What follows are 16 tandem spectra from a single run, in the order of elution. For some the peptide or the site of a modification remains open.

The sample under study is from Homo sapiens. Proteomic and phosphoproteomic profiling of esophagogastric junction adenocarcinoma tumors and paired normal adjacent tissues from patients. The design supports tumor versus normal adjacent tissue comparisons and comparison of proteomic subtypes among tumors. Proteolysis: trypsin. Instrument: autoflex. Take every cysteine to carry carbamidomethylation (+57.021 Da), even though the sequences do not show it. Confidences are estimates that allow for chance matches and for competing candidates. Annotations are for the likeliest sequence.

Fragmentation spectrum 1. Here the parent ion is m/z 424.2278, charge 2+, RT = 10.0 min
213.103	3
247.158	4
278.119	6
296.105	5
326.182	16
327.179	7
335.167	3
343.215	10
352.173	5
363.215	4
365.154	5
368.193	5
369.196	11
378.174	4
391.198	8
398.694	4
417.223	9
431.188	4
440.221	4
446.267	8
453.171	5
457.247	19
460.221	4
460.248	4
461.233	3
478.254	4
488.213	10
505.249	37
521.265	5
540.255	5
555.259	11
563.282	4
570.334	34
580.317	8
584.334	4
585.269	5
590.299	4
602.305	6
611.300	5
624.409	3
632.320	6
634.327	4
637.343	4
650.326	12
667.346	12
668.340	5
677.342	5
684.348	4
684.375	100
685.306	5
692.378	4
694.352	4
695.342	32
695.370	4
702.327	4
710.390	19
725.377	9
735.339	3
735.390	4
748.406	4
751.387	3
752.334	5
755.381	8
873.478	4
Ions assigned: {"y3 +PAR": 343.22, "y4 +N": 457.25, "y5 +L": 570.33, "y6 +N": 684.38, "b4": 505.25, "b5 +P": 602.31, "y3-NH3": 326.18, "y4-NH3": 440.22, "y6-NH3": 667.35, "b5-NH3": 585.27, "a3": 363.22}
Likeliest peptide: [+26.0157]-HNLNPAR, 85%
Error: -5.9 ppm

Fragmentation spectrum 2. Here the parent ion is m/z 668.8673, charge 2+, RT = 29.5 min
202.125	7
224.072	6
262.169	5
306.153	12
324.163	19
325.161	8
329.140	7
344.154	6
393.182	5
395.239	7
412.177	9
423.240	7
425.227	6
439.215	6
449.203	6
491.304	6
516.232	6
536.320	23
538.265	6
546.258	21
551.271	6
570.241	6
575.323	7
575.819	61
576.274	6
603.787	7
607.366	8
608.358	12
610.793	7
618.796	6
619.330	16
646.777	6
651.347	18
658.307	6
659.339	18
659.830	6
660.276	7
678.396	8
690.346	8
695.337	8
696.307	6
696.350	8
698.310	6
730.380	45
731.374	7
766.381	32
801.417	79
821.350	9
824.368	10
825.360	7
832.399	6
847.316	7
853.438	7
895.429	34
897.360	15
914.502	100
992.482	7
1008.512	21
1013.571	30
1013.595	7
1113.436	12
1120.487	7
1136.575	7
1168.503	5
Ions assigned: {"y5": 546.26, "y6 +L": 659.34, "y7 +A": 730.38, "y8 +A": 801.42, "y9 +L": 914.50, "y10 +V": 1013.57, "y11++ +H": 575.82, "y12++ +S": 619.33, "b3 +VSH": 324.16, "b4 +V": 423.24, "b5 +L": 536.32, "b6 +A": 607.37, "b7 +A": 678.40, "b3-H2O": 306.15, "a4": 395.24}
Likeliest peptide: VSHVLAALQAGN[+0.9840]R, 60%; VSHVLAALQ[+0.9840]AGNR, 35%
Protein: Talin-1 (TLN1, Q9Y490)
Position in protein: 1961-1973

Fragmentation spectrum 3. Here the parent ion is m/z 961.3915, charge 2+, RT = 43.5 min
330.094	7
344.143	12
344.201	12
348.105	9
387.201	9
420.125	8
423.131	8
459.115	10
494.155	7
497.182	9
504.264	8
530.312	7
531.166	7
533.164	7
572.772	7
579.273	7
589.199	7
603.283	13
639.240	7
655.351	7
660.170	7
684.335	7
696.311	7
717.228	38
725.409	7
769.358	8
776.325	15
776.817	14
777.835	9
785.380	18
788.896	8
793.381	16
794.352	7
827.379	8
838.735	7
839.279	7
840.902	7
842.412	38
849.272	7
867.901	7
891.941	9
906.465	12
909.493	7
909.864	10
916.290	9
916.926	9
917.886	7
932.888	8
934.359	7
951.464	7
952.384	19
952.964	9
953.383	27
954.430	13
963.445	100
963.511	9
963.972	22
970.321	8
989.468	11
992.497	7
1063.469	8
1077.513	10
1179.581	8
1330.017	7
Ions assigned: {"y6": 684.34, "y7 +T": 785.38, "y8 +G": 842.41, "y9 +F": 989.47, "y11++ +ES": 603.28, "y13++ +GE": 696.31, "y14++ +C": 776.33, "b4": 531.17, "b6 +GE": 717.23, "b8-NH3": 916.29, "p-H2O++": 952.38}
Likeliest peptide: CN[-17.0265]LCGEESFGTGSDHLR, 40%

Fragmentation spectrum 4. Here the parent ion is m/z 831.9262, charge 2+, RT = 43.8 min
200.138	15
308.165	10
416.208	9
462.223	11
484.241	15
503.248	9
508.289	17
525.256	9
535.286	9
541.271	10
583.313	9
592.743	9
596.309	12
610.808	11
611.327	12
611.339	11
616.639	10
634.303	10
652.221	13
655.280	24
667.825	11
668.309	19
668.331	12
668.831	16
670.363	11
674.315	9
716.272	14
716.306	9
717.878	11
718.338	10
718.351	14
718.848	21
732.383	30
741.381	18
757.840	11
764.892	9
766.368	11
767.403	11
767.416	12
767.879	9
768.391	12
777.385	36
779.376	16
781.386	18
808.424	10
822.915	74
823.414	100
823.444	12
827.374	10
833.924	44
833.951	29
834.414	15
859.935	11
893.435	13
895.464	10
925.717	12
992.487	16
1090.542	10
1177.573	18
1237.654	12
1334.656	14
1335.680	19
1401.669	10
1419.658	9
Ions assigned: {"y5": 668.31, "y6 +I": 781.39, "y11": 1334.66, "y11++": 667.83, "y13++ +AK": 767.40, "b5": 541.27, "b12": 1419.66, "y10-NH3++": 610.81, "b12-H2O": 1401.67, "p-H2O++": 822.92, "p-NH3++": 823.41, "y11++ iso1": 668.33, "y11++ iso2": 668.83}
Likeliest peptide: EAKPDDLLICTYPK, 35%; QGRRGWPGPPGTPGSR, 10%

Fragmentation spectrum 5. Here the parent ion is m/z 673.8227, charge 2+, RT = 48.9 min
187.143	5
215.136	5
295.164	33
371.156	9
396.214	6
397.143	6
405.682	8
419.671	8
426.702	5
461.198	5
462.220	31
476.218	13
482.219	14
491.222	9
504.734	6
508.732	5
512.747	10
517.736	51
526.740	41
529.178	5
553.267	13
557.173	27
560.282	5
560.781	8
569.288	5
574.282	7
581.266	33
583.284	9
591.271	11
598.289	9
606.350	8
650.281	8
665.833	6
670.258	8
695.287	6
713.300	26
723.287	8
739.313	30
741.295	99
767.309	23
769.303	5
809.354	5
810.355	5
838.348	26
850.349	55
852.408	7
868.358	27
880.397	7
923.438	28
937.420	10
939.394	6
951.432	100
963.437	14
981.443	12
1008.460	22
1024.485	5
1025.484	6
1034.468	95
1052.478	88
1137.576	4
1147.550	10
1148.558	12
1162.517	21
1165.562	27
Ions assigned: {"y2 +LY": 295.16, "y3 +T": 396.21, "y5 +PI": 606.35, "y10": 1162.52, "b6": 581.27, "b7 +C": 741.30, "b7++": 371.16, "b8 +P": 838.35, "b9 +I": 951.43, "b9++": 476.22, "b10 +T": 1052.48, "b10++": 526.74, "b11 +L": 1165.56, "b11++": 583.28, "b7-H2O": 723.29, "b10-H2O": 1034.47, "b10-H2O++": 517.74, "b11-H2O": 1147.55, "b11-H2O++": 574.28, "a6": 553.27, "a7": 713.30, "a8": 810.36, "a9": 923.44, "a10": 1024.49, "int IT-CO": 187.14, "int IT": 215.14, "int GSDH": 397.14, "a10 iso1": 1025.48, "b11-H2O iso1": 1148.56}
Likeliest peptide: ALGSDHCPITLY, 99%
Error: -2.1 ppm
Protein: DNA repair nuclease/redox regulator APEX1 (APEX1, P27695)
Position in protein: 304-315
Peptide ends: one end was not made by the enzyme

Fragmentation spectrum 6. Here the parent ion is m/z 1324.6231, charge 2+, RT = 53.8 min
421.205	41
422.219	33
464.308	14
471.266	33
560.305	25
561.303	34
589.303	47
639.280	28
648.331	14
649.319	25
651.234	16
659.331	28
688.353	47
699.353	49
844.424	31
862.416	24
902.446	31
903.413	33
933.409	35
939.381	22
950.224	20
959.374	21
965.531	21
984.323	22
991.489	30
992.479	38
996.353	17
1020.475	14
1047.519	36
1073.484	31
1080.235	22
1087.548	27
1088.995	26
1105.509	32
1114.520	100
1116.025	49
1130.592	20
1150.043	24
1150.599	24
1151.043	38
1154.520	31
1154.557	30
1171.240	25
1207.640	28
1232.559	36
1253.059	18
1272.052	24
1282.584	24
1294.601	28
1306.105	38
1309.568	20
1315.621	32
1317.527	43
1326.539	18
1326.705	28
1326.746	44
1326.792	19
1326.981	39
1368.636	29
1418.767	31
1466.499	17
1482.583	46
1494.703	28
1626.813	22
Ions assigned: {"y5": 560.31, "y6 +Q": 688.35, "y12": 1494.70, "y19++": 1114.52, "y20++ +A": 1150.04, "b4": 421.21, "b6 +PA": 589.30, "b9 +SSV": 862.42, "b10 +E": 991.49, "b11 +Y": 1154.52, "b12 +Q": 1282.58, "y19-H2O++": 1105.51, "b9-H2O": 844.42, "a6": 561.30, "p-H2O++": 1315.62}
Likeliest peptide: SVYAPASSVEYQCQNLYQLEGNK, 85%
Error: +3.5 ppm
Peptide ends: one end was not made by the enzyme

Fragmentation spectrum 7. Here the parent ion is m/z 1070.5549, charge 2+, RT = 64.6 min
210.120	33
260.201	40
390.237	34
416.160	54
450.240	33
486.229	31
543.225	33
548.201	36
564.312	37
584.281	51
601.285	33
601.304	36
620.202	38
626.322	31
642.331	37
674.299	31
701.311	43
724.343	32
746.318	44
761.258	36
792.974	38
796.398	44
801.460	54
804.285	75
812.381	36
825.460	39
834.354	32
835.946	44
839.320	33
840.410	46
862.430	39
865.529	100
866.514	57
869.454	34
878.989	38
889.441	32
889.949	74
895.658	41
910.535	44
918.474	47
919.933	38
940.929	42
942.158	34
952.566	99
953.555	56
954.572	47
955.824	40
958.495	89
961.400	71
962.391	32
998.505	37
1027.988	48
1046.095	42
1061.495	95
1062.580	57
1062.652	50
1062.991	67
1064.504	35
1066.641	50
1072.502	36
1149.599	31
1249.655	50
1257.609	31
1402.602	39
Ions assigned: {"y8": 866.51, "y9 +S": 953.56, "y10 +I": 1066.64, "b7": 746.32, "b9 +SQ": 961.40, "b12-NH3": 1257.61}
Likeliest peptide: ALEESESSQLISPPLAQ[+0.9840]AIR, 30%; ALEESESSQ[+0.9840]LISPPLAQAIR, 15%

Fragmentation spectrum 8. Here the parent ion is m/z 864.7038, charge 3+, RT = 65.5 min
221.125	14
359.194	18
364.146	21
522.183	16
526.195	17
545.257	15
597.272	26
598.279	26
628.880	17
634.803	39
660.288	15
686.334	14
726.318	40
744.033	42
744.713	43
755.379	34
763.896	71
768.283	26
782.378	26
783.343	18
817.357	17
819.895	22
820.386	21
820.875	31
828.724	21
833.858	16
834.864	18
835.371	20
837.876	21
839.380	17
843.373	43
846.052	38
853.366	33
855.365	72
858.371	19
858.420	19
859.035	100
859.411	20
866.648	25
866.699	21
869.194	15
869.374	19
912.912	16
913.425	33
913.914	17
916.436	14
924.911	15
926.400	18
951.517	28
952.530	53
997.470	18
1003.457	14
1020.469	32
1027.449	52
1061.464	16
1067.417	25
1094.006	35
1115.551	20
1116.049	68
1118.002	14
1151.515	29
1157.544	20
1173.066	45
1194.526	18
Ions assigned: {"y4": 597.27, "y5 +E": 726.32, "y6 +E": 855.37, "y7 +A": 926.40, "y8 +T": 1027.45, "y14++": 839.38, "y15++ +F": 912.91, "y20++": 1194.53, "b7": 768.28, "b14++": 783.34, "b15++ +T": 833.86, "b16++ +A": 869.37, "b12-H2O++": 660.29, "p-CH4SO+++": 843.37, "p-NH3+++": 859.04}
Likeliest peptide: M[+15.9949]GSDFDVFAHITNNTAEEYVCR, 90%
Error: -6.2 ppm
Protein: Protein-glutamine gamma-glutamyltransferase 2 (TGM2, P21980)
Position in protein: 485-506
Peptide ends: one end was not made by the enzyme

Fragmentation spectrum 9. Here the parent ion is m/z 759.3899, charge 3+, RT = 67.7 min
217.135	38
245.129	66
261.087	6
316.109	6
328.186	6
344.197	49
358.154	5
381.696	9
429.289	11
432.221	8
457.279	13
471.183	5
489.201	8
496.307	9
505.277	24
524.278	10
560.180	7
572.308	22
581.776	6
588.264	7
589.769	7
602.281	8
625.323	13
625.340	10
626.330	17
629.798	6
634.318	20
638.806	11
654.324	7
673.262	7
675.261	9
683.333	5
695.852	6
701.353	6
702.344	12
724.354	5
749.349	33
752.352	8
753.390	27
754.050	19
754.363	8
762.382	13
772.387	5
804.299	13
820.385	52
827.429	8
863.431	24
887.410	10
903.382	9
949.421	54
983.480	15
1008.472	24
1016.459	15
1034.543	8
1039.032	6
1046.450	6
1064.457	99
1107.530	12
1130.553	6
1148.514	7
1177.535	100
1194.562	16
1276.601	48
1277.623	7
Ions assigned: {"y4": 524.28, "y5 +T": 625.32, "y6 +H": 762.38, "y6++": 381.70, "y7 +T": 863.43, "y7++": 432.22, "b9": 983.48, "b10 +F": 1130.55, "y3-NH3": 344.20, "p-H2O+++": 753.39}
Likeliest peptide: SLDGLRPDEFLGLTHTYSVR, 85%
Error: -5.2 ppm
Protein: Transmembrane 9 superfamily member 1 (TM9SF1, O15321)
Position in protein: 188-207
Peptide ends: one end was not made by the enzyme

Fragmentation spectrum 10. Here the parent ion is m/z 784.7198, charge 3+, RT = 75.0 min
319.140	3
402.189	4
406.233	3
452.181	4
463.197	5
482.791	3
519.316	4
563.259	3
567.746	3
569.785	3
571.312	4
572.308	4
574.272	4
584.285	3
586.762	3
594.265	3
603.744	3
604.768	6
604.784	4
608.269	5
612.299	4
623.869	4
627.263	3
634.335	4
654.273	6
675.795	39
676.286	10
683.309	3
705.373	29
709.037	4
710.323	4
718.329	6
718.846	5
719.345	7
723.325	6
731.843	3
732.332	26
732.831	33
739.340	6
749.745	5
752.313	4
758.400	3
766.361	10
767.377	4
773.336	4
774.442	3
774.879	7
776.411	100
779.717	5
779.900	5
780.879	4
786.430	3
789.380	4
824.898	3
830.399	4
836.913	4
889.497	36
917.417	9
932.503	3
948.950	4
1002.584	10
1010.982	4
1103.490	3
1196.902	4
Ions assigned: {"y4": 406.23, "y5 +L": 519.32, "y6 +D": 634.34, "y7 +A": 705.37, "y8 +A": 776.41, "y9 +I": 889.50, "y10 +L": 1002.58, "b8": 917.42, "b12++": 675.80, "b13++ +L": 732.33, "y8-H2O": 758.40, "b13-H2O++": 723.33, "int GFN": 319.14, "b13++ iso1": 732.83}
Likeliest peptide: VSMEGHLYN[+0.9840]GFNLIAADLSTAK, 75%; VSMEGHLYNGFN[+0.9840]LIAADLSTAK, 10%
Protein: Transport and Golgi organization protein 2 homolog (TANGO2, Q6ICL3)
Position in protein: 109-130

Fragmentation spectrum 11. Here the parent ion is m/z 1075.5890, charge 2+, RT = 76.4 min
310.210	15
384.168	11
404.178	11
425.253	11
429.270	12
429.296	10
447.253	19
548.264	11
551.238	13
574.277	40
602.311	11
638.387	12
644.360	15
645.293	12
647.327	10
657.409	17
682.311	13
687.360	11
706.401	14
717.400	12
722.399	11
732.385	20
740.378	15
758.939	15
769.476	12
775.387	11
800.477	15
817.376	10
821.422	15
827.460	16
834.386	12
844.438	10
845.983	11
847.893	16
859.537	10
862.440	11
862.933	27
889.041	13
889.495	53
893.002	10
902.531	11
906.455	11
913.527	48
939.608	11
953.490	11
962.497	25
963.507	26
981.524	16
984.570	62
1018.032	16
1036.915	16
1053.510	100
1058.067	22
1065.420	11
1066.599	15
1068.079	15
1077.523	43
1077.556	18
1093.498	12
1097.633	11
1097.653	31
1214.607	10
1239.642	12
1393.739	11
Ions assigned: {"y5": 548.26, "y10": 1053.51, "y14": 1393.74, "y17++ +QTT": 862.44, "y19++ +LS": 962.50, "b9": 913.53, "b10 +A": 984.57, "b11 +I": 1097.65, "y19-H2O++": 953.49, "b6-H2O": 638.39, "b18-H2O++": 893.00, "p-H2O++": 1066.60}
Likeliest peptide: ILLSQTTGVAIPLHASSLDDV, 75%

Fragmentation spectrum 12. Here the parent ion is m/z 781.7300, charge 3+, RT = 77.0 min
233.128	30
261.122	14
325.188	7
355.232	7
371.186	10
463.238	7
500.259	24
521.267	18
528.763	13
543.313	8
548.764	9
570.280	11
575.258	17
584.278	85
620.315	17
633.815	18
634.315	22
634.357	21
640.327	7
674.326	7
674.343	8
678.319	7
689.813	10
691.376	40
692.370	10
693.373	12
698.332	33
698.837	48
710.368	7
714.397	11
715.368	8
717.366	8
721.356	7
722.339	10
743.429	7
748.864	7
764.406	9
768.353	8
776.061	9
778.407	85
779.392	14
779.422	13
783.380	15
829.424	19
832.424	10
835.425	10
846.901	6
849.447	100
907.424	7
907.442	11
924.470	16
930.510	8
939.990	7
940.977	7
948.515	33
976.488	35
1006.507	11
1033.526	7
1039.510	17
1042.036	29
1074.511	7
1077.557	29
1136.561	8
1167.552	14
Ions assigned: {"y4": 521.27, "y5 +L": 634.36, "y6 +G": 691.38, "y7 +S": 778.41, "y8 +A": 849.45, "y9 +V": 948.52, "y10 +E": 1077.56, "y15++": 835.43, "y18++ +WQV": 1042.04, "b2 +[+26.0157]-AY": 261.12, "b4 +WQ": 575.26, "b5 +V": 674.33, "b7 +HL": 924.47, "b9 +DQ": 1167.55, "b9++": 584.28, "b10++ +V": 633.82, "b11++ +E": 698.33, "b13++ +VA": 783.38, "y6-NH3": 674.34, "y8-NH3": 832.42, "y9-H2O": 930.51, "y17-H2O++": 939.99, "y18-NH3++": 1033.53, "b7-NH3": 907.44, "b11-NH3++": 689.81, "b15-NH3++": 846.90, "a2": 233.13, "p-NH3+++": 776.06, "b10++ iso1": 634.32, "b11++ iso1": 698.84}
Likeliest peptide: [+26.0157]-AYWQVHLDQVEVASGLTLCK, 65%

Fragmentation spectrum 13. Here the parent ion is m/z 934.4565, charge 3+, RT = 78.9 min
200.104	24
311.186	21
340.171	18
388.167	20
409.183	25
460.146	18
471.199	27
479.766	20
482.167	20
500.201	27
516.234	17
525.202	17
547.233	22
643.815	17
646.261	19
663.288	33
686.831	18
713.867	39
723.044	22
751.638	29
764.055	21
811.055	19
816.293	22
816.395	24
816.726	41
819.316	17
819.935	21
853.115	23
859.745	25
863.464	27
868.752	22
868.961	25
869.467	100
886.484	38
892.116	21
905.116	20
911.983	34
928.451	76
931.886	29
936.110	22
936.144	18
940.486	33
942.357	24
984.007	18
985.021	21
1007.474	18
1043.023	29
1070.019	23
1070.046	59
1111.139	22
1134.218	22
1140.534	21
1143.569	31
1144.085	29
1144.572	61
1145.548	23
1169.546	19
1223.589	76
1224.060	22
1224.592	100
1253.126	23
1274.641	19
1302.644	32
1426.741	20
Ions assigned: {"y8": 886.48, "y13": 1426.74, "y13++": 713.87, "y15++ +LV": 819.94, "y17++ +SP": 911.98, "y18++ +G": 940.49, "y19++ +S": 984.01, "y21++ +GD": 1070.05, "y22++ +F": 1143.57, "y23++ +C": 1223.59, "b2 +QA": 200.10, "b6": 663.29, "y8-NH3": 869.47, "b6-NH3": 646.26, "p-H2O+++": 928.45, "int AGVC": 388.17}
Likeliest peptide: QAGVCFGDSGSPLVCN[-17.0265]GLIHGIASFVR, 35%

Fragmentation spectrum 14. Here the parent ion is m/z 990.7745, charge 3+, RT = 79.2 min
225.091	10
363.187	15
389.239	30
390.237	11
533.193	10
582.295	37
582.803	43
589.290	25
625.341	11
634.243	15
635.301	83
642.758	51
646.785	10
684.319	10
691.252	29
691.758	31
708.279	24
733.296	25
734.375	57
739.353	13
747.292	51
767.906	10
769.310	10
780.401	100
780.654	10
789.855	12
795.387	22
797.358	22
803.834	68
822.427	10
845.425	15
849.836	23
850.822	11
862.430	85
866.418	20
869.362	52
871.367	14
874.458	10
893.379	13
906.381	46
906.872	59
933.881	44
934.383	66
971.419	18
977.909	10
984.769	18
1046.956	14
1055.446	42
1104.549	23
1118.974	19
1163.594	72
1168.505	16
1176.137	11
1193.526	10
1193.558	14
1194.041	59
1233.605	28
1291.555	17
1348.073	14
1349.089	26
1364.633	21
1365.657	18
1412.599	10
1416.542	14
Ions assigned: {"y3 +LEK": 389.24, "y5 +DM": 635.30, "y6 +V": 734.38, "y7 +Q": 862.43, "y9 +IE": 1104.55, "y10 +E": 1233.61, "y11 +M": 1364.63, "y12++ +L": 739.35, "b13++": 747.29, "b14++ +L": 803.83, "b15++ +M": 869.36, "b16++ +E": 933.88, "b19++ +IEQ": 1118.97, "b20++ +V": 1168.51, "b22++ +DM": 1291.56, "b23++ +L": 1348.07, "b24++ +E": 1412.60, "y20-NH3++": 1193.53, "p-H2O+++": 984.77, "b16++ iso1": 934.38}
Likeliest peptide: NMAHNAEHEACDLLMEIEQVDMLEK, 90%
Error: -0.4 ppm
Protein: 26S proteasome non-ATPase regulatory subunit 2 (PSMD2, Q13200)
Position in protein: 195-219
Peptide ends: one end was not made by the enzyme

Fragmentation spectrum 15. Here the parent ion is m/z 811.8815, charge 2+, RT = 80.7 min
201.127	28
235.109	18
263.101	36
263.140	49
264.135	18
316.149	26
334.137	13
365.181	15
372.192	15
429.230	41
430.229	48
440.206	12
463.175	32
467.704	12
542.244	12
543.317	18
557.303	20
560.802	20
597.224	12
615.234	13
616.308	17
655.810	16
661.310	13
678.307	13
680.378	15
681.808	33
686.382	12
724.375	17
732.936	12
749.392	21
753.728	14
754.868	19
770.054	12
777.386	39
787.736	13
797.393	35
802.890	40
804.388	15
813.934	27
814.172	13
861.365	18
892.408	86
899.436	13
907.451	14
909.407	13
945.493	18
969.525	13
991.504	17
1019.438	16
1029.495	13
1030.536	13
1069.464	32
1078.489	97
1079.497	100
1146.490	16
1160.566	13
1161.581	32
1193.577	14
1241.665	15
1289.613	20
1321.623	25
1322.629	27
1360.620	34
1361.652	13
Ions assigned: {"y2 +PF": 263.14, "y10": 1160.57, "y11 +E": 1289.61, "b2 +DF": 263.10, "b3 +A": 334.14, "b4 +E": 463.18, "b10": 1146.49, "b12 +LT": 1360.62, "a2": 235.11, "p-H2O++": 802.89}
Likeliest peptide: DFAEMSSQLHLTPF, 55%

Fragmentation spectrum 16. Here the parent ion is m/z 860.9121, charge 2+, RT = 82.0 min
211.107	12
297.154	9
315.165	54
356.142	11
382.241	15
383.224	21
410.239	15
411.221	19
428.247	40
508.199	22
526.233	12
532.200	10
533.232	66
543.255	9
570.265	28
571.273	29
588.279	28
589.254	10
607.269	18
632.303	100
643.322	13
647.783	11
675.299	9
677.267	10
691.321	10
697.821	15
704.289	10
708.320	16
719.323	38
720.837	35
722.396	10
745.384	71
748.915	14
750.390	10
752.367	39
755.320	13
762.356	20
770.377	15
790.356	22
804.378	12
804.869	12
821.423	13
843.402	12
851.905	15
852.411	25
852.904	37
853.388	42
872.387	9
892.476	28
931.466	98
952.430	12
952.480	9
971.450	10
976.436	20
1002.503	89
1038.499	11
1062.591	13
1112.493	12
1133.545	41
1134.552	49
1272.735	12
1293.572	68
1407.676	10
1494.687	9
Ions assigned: {"y4": 533.23, "y5 +V": 632.30, "y6 +L": 745.38, "y7 +W": 931.47, "y8 +A": 1002.50, "y9 +M": 1133.55, "y10 +C": 1293.57, "y13++ +NSL": 804.38, "b3 +LNS": 315.17, "b4 +L": 428.25, "b5 +C": 588.28, "b6 +M": 719.32, "b7 +A": 790.36, "b8 +W": 976.44, "b12++": 720.84, "b13++ +V": 770.38, "b2-NH3": 211.11, "b3-H2O": 297.15, "b4-H2O": 410.24, "b4-NH3": 411.22, "b5-H2O": 570.27, "a6": 691.32, "p-H2O++": 851.91, "p-H2O++ iso1": 852.41, "y9 iso1": 1134.55}
Likeliest peptide: LNSLCMAWLVDHVY, 99%
Error: -1.0 ppm
Peptide ends: one end was not made by the enzyme